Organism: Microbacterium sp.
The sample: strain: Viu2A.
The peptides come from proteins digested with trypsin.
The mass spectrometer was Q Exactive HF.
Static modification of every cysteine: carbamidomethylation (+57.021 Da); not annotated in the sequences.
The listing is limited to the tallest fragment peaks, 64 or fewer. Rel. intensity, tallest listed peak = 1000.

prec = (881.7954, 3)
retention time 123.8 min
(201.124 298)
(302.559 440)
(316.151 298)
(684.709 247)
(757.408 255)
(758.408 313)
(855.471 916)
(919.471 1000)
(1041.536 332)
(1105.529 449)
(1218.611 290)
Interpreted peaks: y8 at 919.471, y10 at 1105.529, y11 at 1218.611, b2 at 201.124, b3 at 316.151, y8-CH4SO at 855.471, y10-CH4SO at 1041.536
Interpretation: TVDIGEAVGIIAAQSIGEPGTQLTM[Oxidation]R
Match confidence: low, 60%
Alternatives: none found
Measured neutral mass: 2642.364 Da